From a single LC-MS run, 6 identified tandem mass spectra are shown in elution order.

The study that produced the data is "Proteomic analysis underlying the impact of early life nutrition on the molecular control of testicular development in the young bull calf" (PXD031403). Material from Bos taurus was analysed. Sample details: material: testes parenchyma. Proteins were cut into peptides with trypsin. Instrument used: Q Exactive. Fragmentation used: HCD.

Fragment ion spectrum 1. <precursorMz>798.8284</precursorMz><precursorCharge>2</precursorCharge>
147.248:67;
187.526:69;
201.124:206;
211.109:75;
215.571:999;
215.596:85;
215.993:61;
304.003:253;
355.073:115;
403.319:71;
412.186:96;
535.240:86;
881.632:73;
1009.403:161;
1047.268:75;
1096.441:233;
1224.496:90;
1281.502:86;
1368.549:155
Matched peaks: 201.124 [a2+], 211.109 [b2-H2O+], 412.186 [b5-H2O+], 535.240 [y5+], 1009.403 [y9+], 1096.441 [y10+], 1224.496 [y12+], 1368.549 [y14+]
Call: EVSGGASSEEESGEDK, probability 90%
Modified residues: none
Monoisotopic mass: 1595.6435 Da
Mass error: -0.8 ppm
Cleavages seen: 5 of 15
Measured neutral mass: 1595.642 Da

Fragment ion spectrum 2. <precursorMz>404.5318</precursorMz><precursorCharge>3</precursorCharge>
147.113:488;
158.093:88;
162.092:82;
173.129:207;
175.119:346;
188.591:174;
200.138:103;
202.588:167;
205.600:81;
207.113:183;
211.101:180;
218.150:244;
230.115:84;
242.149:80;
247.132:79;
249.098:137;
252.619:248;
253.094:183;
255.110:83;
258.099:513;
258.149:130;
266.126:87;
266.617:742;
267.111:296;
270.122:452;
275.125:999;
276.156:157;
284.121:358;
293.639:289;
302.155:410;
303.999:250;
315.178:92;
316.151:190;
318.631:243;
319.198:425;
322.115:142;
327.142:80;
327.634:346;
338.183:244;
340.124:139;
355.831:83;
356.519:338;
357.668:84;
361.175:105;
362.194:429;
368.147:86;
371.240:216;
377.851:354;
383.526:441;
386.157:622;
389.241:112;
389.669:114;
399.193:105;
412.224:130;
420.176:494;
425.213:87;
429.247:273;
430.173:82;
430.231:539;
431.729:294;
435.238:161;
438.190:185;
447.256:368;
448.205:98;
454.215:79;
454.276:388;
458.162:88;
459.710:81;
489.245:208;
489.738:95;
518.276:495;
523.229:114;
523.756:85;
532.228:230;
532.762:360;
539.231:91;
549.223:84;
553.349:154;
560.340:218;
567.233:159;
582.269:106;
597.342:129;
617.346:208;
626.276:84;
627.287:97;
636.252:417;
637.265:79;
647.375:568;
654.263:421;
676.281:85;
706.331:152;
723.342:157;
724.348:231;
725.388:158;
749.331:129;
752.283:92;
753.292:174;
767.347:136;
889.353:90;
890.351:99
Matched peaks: 147.113 [y1+], 207.113 [a2+], 276.156 [y2+], 389.241 [y3+], 431.729 [y7++], 489.245 [y8++], 523.756 [y9-H2O++], 532.762 [y9++], 597.342 [y5+]
Call: FSDHQAHIEK, probability 90%
Modified residues: none
Monoisotopic mass: 1210.5731 Da
Mass error: +0.4 ppm
Cleavages seen: 7 of 9
Measured neutral mass: 1210.574 Da

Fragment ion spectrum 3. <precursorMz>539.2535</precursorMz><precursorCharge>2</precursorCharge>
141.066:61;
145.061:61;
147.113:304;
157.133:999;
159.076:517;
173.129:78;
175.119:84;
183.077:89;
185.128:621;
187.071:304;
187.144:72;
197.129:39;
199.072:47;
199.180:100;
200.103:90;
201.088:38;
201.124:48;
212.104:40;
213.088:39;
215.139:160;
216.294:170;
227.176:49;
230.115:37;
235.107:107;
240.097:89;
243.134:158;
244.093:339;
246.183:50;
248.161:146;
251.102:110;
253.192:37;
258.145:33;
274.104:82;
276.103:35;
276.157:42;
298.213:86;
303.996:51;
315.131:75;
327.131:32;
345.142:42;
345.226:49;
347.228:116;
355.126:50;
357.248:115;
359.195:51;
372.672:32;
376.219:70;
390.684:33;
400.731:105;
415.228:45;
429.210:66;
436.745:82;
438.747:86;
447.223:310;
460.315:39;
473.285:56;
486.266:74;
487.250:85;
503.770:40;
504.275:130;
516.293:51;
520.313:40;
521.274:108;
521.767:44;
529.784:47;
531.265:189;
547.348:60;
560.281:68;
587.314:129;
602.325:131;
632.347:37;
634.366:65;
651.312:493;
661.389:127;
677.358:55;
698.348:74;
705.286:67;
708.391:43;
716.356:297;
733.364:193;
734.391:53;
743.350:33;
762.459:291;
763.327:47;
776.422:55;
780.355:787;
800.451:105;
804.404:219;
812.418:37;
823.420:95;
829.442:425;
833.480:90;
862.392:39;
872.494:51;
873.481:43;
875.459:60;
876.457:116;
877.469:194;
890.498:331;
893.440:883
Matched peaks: 145.061 [b2+], 175.119 [y1+], 274.104 [b3+], 327.131 [b4-H2O+], 345.142 [b4+], 345.226 [y3+], 473.285 [y4+], 602.325 [y5+], 733.364 [y6+], 804.404 [y7+]
Call: SGEAMEQGLR, probability 90%
Modified residues: none
Monoisotopic mass: 1076.4921 Da
Mass error: +0.4 ppm
Cleavages seen: 7 of 9
Measured neutral mass: 1076.492 Da
Further peaks fit a co-eluting peptide: ALLEM[Oxidation]QQTK (2+), giving 147.113 [y1+], 185.128 [b2+], 248.161 [y2+], 298.213 [b3+], 376.219 [y3+], 504.275 [y4+], 651.312 [y5+], 780.355 [y6+], 893.440 [y7+]

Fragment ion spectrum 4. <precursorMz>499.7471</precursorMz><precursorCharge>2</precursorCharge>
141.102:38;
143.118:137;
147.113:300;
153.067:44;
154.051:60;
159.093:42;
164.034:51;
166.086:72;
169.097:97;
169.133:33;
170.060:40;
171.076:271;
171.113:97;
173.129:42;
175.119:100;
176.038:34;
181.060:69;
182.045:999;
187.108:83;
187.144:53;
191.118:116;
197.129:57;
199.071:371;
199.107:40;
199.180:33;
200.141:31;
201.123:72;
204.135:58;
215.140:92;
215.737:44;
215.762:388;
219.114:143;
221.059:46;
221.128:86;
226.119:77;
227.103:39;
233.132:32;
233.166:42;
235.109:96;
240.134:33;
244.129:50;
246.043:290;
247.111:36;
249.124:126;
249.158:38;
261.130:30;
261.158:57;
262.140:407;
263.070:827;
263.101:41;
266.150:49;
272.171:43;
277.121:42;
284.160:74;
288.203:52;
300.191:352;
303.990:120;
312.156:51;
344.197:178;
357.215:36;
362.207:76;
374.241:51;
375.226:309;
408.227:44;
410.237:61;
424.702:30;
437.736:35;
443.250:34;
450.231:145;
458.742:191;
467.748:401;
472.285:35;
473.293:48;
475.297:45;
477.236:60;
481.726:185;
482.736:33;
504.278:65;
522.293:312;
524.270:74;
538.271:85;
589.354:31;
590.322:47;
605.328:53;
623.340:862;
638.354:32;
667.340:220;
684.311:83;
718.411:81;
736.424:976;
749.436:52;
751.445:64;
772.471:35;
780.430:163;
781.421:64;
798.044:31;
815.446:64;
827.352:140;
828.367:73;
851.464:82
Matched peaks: 147.113 [y1+], 199.071 [b2-CH4SO+], 244.129 [y2-H2O+], 262.140 [y2+], 263.070 [b2+], 312.156 [b3-CH4SO+], 344.197 [ITF-H2O internal], 357.215 [y3-H2O+], 362.207 [ITF internal], 375.226 [y3+], 467.748 [precursor-CH4SO++], 477.236 [TFLD internal], 504.278 [y4-H2O+], 522.293 [y4+], 605.328 [y5-H2O+], 623.340 [y5+], 718.411 [y6-H2O+], 736.424 [y6+]
Call: DM[Oxidation]ITFLDK, probability 99%
Modified residues: oxidation on M2
Monoisotopic mass: 997.4790 Da
Mass error: +0.6 ppm
Cleavages seen: 6 of 7
Measured neutral mass: 997.480 Da

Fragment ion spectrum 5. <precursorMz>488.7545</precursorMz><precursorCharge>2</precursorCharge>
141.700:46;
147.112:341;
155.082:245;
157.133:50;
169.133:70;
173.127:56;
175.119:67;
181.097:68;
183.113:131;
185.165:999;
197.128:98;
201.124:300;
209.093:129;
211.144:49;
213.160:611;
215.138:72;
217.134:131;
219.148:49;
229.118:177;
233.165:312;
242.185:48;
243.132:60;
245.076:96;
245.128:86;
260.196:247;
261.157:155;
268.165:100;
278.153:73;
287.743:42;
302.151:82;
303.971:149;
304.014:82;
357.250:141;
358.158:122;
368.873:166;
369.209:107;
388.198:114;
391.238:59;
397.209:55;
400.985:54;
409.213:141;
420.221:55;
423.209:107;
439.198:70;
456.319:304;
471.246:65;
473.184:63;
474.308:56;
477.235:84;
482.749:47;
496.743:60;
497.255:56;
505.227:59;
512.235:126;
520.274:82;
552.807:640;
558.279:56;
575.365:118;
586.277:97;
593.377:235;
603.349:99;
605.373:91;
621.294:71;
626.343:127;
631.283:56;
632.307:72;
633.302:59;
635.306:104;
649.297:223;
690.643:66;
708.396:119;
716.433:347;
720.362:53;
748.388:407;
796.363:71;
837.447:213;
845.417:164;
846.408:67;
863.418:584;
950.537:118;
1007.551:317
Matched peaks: 147.112 [y1+], 201.124 [a2+], 229.118 [b2+], 278.153 [y2+], 358.158 [LDE internal], 391.238 [y3+], 423.209 [y7-H2O++], 471.246 [LDEL internal], 473.184 [DLDE internal], 520.274 [y4+], 558.279 [a5+], 586.277 [b5+], 635.306 [y5+], 748.388 [y6+], 845.417 [y7-H2O+], 863.418 [y7+]
Call: IDLDELMK, probability 99%
Modified residues: none
Monoisotopic mass: 975.4947 Da
Mass error: -0.2 ppm
Cleavages seen: 7 of 7
Measured neutral mass: 975.494 Da
Further peaks fit a co-eluting peptide: VLFPGIEDHPVLK (3+), giving 213.160 [b2+], 260.196 [y2+], 456.319 [y4+], 593.377 [y5+], 837.447 [y7+], 1007.551 [y9+]

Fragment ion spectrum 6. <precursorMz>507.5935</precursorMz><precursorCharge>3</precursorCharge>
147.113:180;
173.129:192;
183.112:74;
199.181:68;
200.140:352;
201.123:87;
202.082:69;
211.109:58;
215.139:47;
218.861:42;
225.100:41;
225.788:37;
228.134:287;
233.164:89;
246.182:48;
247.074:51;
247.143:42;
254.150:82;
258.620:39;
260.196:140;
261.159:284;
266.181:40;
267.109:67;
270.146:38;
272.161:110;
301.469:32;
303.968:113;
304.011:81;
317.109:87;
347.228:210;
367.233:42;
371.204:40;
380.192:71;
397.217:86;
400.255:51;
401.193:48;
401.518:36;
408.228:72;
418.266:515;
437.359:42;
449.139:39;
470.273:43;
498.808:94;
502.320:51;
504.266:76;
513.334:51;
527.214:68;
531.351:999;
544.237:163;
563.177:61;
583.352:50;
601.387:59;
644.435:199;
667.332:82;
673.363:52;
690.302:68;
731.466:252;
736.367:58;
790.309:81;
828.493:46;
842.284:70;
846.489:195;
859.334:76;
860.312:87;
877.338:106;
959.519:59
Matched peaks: 147.113 [y1+], 200.140 [a2+], 201.123 [y4-NH3++], 202.082 [NS internal], 211.109 [b2-NH3+], 228.134 [b2+], 247.074 [DM internal], 254.150 [LAS-H2O internal], 260.196 [y2+], 266.181 [y5++], 272.161 [LAS internal], 317.109 [NSD internal], 347.228 [y3+], 400.255 [y4-H2O+], 418.266 [y4+], 513.334 [y5-H2O+], 527.214 [b5-NH3+], 531.351 [y5+], 544.237 [b5+], 644.435 [y6+], 731.466 [y7+], 790.309 [b7+], 828.493 [y8-H2O+], 846.489 [y8+], 859.334 [b8-H2O+], 860.312 [b8-NH3+], 877.338 [b8+], 959.519 [y9-H2O+]
Call: NLNSDMDSILASLK, probability 99%
Modified residues: none
Monoisotopic mass: 1519.7552 Da
Mass error: +2.3 ppm
Cleavages seen: 10 of 13
Measured neutral mass: 1519.759 Da